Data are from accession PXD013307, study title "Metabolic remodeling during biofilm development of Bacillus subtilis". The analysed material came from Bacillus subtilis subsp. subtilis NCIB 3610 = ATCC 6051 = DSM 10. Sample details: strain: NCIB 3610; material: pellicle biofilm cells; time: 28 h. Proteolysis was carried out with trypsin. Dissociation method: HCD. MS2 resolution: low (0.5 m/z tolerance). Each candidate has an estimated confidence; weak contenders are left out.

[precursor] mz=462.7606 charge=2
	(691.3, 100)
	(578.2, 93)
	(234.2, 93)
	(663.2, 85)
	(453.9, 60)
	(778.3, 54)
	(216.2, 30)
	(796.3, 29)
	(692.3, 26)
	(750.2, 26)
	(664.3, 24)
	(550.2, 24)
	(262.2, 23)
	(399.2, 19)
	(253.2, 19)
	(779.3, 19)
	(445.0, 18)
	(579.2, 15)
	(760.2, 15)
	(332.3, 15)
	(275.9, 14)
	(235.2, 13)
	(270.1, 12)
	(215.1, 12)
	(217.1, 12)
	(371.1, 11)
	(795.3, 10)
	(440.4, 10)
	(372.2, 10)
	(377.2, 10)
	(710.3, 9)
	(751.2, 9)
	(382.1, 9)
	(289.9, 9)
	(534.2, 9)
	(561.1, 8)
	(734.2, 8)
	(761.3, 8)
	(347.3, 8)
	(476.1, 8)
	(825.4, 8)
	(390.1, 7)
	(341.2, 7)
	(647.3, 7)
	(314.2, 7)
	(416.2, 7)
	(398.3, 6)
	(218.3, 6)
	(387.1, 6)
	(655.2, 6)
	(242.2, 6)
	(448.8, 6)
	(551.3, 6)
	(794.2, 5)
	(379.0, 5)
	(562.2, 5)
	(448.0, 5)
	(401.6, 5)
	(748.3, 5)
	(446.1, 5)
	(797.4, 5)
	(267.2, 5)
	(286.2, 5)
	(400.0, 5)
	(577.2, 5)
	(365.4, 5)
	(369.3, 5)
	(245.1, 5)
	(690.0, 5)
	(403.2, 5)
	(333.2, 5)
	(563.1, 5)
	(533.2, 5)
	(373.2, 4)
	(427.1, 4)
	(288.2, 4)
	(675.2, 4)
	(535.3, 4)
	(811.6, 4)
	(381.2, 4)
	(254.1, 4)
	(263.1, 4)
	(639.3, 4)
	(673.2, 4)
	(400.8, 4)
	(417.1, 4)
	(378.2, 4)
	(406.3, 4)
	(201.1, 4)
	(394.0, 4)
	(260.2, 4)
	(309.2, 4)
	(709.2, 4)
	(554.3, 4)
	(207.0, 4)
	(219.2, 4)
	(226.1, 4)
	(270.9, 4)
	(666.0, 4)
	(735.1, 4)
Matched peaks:
- b6, 691.3
- y2, 234.2
- p-18^2, 453.9
- b7, 778.3
- y4-18^2 or y2-18, 216.2
- b6 iso1, 692.3
- b7 iso1, 779.3
- a2, 207.0
Candidates:
1) FSKLSQSK, 0.95
Mods: none | Elemental formula: C41H69N11O13 | Precursor mass error: -1.1 ppm | Intensity explained: 30% | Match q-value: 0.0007 | Source protein: Amino acid adenylation domain-containing protein (J5227_23500, A0A8I2BBH8) | Position in protein: 744-751 | Protein's organism: Bacillus subtilis | Precursor neutral mass: 923.507 Da | Stretches of unproven order: F1-Q6